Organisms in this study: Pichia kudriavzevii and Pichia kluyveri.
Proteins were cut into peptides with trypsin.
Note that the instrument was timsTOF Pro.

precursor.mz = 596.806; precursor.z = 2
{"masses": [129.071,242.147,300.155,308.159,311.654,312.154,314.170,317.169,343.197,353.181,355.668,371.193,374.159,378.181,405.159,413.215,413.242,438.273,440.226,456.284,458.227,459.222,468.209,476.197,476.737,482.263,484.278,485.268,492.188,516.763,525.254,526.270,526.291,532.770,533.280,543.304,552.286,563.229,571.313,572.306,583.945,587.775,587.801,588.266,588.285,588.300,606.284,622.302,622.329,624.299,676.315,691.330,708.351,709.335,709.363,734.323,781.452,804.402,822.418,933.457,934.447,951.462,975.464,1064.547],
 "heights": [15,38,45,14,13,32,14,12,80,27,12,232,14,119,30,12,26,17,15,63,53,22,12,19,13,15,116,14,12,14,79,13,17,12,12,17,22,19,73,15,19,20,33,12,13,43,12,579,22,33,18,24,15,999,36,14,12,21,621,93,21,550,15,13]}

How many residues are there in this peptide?
11 residues in total.

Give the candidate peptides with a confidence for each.
AGIEISPFC(cam)AK
Assignment confidence: near certain

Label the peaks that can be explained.
378.181 y3; 525.254 y4; 622.302 y5; 311.654 y5^2; 709.335 y6; 822.418 y7; 951.462 y8; 1064.547 y9; 532.770 y9^2; 242.147 b3; 371.193 b4; 484.278 b5; 571.313 b6; 975.464 b9; 691.330 y6-H2O; 804.402 y7-H2O; 933.457 y8-H2O; 552.286 y10-H2O^2; 353.181 b4-H2O; 343.197 a4; 456.284 a5; 587.801 precursor-H2O^2; 300.155 GIE internal; 405.159 PFC(cam) internal; 413.242 GIEI internal; 476.197 PFC(cam)A internal; 492.188 SPFC(cam) internal; 588.300 precursor-H2O^2 M+1

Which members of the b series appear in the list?
b3, b4, b5, b6 and b9.